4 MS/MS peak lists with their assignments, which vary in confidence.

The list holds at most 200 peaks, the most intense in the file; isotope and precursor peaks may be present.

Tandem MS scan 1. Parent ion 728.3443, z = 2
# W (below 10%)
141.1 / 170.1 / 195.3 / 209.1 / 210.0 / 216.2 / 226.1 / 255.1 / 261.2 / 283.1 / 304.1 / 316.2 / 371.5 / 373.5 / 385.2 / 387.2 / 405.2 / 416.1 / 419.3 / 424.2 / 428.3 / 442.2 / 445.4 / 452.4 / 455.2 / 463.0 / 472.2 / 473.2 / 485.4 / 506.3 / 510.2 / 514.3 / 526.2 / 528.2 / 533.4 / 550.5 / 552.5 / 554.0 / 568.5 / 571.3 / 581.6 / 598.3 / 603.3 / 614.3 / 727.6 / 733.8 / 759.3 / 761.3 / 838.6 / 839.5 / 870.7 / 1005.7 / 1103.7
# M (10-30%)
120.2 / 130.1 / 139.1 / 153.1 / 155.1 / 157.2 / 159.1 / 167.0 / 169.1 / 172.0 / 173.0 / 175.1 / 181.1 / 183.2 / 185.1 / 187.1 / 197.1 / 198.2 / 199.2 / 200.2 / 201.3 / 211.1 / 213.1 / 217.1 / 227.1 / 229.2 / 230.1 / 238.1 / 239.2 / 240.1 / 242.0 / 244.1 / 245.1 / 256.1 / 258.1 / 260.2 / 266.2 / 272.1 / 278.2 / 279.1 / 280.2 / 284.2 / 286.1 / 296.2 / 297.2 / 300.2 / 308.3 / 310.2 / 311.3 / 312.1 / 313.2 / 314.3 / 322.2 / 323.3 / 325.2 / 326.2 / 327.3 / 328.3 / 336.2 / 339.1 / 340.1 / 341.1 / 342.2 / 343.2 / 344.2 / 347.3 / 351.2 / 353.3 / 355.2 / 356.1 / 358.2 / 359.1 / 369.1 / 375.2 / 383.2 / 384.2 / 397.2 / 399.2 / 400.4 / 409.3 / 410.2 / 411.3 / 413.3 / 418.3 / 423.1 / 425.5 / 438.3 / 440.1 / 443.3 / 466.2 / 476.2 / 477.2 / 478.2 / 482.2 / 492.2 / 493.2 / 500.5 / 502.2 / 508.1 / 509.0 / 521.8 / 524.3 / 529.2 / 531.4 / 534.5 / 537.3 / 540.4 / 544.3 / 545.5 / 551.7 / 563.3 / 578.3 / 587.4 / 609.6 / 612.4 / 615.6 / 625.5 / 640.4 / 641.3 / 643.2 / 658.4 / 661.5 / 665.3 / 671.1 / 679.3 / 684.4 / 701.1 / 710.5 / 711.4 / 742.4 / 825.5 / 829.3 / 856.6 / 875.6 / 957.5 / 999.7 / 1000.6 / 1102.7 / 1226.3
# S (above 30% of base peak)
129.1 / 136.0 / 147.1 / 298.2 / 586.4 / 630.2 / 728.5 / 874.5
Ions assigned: 147.1 = y1 +K, 260.2 = y2 +L, 347.3 = y3 +S, 418.3 = y4 +A, 531.4 = y5 +L, 874.5 = y8 +DEV, 187.1 = b2 +VS, 129.1 = y1-H2O, 514.3 = y5-NH3, 169.1 = b2-H2O, 256.1 = b3-H3PO4, 353.3 = b4-H3PO4, 159.1 = a2, 630.2 = y12-H3PO4++ or y6, 875.6 = y8 isotope
Matches:
#1 VSS(+79.97)PMDEVLASLK (0.95)
Molecular formula: C59H103N14O24PS

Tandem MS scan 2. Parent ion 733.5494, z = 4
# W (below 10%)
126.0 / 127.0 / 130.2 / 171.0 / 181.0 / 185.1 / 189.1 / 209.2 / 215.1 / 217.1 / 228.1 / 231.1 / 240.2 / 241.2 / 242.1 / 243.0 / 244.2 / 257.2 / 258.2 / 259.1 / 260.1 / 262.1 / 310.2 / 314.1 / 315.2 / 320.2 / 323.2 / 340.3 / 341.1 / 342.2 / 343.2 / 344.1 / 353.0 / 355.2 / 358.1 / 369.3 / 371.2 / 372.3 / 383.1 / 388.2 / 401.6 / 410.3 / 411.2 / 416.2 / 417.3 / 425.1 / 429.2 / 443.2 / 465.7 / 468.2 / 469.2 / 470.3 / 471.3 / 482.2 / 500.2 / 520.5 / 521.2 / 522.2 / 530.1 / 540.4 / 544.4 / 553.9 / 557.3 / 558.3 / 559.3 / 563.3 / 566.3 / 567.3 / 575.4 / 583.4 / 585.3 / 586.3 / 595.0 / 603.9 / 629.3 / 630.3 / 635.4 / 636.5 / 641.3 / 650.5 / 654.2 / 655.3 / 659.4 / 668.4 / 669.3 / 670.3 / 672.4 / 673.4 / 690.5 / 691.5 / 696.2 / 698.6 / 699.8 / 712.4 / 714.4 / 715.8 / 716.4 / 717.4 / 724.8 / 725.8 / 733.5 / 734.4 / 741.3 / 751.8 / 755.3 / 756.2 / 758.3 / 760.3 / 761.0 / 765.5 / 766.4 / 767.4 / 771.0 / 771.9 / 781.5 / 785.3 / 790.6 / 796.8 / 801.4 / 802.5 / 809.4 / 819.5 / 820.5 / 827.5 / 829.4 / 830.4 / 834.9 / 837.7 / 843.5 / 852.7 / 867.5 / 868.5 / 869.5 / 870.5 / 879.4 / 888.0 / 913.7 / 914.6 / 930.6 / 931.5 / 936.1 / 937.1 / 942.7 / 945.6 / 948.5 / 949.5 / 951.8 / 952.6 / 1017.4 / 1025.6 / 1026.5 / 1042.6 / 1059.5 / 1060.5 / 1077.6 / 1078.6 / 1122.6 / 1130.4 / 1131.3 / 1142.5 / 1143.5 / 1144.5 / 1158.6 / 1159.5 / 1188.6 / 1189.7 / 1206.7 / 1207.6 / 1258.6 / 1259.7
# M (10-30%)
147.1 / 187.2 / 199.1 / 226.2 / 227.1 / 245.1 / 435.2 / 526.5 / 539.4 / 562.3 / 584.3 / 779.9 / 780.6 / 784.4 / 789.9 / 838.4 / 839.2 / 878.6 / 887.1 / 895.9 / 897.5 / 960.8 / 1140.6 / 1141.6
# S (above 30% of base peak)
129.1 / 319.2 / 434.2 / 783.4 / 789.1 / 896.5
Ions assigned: 147.1 = y1 +K, 262.1 = y2 +D, 319.2 = y3 +G, 434.2 = y4 +D, 562.3 = y5 +K, 690.5 = y6 +K, 819.5 = y7 +E, 948.5 = y8 +E, 1077.6 = y9 +E, 539.4 = y9++, 668.4 = y11++ +EE, 217.1 = b2 +ES, 1158.6 = b10, 129.1 = y1-H2O, 244.2 = y2-H2O, 245.1 = y2-NH3, 760.3 = y13-H3PO4++, 789.1 = y14-H3PO4++, 895.9 = y16-H3PO4++, 960.8 = y17-H3PO4++, 199.1 = b2-H2O, 783.4 = b7-H2O, 1140.6 = b10-H2O, 801.4 = b7 or y7-H2O, 435.2 = y4 isotope, 563.3 = y5 isotope, 691.5 = y6 isotope, 784.4 = b7-H2O isotope, 820.5 = y7 isotope, 1078.6 = y9 isotope, 1141.6 = b10-H2O isotope, 1159.5 = b10 isotope
Matches:
#1 ESDDKPEIEDVGS(+79.97)DEEEEEKKDGDK (0.99)
Molecular formula: C114H180N29O59P

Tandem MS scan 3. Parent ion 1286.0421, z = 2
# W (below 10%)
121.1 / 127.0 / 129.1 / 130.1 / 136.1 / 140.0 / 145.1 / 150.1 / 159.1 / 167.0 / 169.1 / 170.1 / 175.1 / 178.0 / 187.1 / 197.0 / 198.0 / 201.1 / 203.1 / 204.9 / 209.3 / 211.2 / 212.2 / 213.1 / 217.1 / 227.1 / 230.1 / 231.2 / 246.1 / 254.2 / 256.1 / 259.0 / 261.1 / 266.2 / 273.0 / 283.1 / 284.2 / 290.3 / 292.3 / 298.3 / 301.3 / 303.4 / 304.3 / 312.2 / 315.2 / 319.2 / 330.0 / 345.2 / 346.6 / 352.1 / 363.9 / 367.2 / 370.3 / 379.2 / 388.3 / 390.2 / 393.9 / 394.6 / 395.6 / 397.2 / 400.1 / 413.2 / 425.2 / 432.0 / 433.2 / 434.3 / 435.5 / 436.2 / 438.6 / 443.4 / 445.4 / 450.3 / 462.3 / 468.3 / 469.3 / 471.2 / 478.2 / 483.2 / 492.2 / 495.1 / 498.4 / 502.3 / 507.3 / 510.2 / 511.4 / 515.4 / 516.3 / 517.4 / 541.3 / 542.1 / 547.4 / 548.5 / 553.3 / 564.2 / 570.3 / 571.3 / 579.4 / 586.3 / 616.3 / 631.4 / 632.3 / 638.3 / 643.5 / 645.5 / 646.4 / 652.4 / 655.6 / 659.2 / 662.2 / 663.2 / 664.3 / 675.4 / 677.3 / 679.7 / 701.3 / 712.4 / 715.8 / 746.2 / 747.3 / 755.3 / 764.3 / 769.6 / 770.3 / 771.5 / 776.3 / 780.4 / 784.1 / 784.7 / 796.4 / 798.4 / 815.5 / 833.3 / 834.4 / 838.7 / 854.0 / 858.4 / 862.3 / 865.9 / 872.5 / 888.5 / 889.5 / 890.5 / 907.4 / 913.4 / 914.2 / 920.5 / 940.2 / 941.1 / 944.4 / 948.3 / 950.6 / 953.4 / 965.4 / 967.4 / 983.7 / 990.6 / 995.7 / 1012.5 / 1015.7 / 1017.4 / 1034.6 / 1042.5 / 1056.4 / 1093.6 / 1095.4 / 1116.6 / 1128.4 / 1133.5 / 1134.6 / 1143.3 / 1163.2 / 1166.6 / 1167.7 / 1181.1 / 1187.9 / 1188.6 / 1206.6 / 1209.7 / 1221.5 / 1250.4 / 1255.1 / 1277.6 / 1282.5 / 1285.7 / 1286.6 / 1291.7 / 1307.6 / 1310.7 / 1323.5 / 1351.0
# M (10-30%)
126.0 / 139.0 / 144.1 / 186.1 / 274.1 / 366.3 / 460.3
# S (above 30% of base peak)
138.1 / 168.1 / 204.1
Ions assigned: -
Matches: no reliable match

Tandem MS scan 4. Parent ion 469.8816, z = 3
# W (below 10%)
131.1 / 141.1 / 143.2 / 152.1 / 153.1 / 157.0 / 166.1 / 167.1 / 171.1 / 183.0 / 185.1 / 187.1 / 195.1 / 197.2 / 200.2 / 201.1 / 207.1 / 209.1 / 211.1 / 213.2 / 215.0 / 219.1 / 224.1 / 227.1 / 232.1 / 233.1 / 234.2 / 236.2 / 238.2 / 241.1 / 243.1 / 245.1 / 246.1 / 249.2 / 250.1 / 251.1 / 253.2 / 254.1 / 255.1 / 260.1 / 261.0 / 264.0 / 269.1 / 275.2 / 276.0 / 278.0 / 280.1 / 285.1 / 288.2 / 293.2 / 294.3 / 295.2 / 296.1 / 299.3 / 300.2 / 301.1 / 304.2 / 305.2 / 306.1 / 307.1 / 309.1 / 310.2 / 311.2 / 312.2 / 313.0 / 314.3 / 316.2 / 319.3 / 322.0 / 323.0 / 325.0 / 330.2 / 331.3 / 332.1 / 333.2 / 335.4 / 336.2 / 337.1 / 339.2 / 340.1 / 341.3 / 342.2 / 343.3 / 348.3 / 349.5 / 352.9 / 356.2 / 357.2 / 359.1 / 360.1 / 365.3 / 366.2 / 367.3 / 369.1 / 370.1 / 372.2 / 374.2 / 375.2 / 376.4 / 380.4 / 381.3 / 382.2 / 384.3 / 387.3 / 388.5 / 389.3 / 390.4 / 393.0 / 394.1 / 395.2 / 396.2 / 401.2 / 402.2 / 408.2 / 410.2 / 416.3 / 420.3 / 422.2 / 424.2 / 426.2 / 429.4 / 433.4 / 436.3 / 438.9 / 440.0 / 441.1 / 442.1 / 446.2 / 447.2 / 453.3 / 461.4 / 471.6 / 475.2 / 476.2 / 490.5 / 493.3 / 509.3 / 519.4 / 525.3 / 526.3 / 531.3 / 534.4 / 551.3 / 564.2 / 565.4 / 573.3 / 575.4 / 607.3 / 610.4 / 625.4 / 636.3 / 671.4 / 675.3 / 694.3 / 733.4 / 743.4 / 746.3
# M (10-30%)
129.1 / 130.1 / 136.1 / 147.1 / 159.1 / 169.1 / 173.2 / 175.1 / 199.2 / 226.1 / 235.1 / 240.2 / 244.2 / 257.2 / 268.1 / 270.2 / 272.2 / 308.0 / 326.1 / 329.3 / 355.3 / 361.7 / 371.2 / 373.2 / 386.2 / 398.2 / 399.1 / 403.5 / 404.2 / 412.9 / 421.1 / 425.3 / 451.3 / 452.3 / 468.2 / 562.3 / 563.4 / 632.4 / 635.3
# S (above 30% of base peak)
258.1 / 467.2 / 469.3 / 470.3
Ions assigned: 147.1 = y1 +K, 275.2 = y2 +Q, 404.2 = y3 +E, 475.2 = y4 +A, 562.3 = y5 +S, 675.3 = y6 +L, 235.1 = b2 +PH, 402.2 = b3 +S(+79.97), 129.1 = y1-H2O, 467.2 = b8++ or b4-H3PO4, 136.1 = Y immonium
Matches:
#1 PHS(+79.97)YPALSAEQK (0.90)
Molecular formula: C59H91N16O22P

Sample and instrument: The analysed material came from Mus musculus. Instrument for these spectra: Orbitrap Fusion Lumos. Fragment m/z values are accurate only to about 0.5.